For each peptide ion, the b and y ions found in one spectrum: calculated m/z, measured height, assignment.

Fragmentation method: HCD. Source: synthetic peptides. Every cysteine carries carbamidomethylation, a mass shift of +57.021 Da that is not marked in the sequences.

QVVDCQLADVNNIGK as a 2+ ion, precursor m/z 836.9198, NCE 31
147.113: 635 (y1)
204.134: 631 (y2)
228.134: 999 (b2)
317.218: 136 (y3)
327.203: 172 (b3)
431.261: 217 (y4)
442.230: 342 (b4)
545.304: 254 (y5)
644.373: 106 (y6)
673.822: 15 (y12^2)
723.356: 34 (y13^2)
759.400: 396 (y7)
772.891: 33 (y14^2)
830.437: 806 (y8)
843.403: 91 (b7)
914.440: 14 (b8)
943.521: 517 (y9)
1029.467: 66 (b9)
1071.579: 154 (y10)
1231.610: 144 (y11)
1356.621: 7 (b12)
1445.705: 176 (y13)

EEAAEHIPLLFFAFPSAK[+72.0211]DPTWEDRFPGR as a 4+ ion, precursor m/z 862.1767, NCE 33
175.119: 176 (y1)
259.092: 70 (b2)
610.964: 246 (y15^3)
625.824: 85 (b11^2)
630.810: 884 (y10^2)
632.363: 71 (y5)
667.268: 83 (b6)
780.352: 325 (b7)
823.900: 130 (y13^2)
867.416: 245 (y14^2)
915.942: 999 (y15^2)
989.476: 280 (y16^2)
990.489: 123 (b9)
1024.995: 140 (y17^2)
1103.573: 214 (b10)
1250.642: 142 (b11)
1260.612: 146 (y10)

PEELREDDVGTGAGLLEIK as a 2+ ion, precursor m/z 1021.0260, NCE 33
147.113: 186 (y1)
227.103: 158 (b2)
260.197: 121 (y2)
542.251: 999 (b9^2)
649.797: 49 (b12^2)
713.826: 110 (b14^2)
958.557: 38 (y10)
984.427: 155 (b8)
1083.495: 51 (b9)
1140.517: 70 (b10)
1426.645: 47 (b14)
1539.729: 68 (b15)
1781.855: 85 (b17)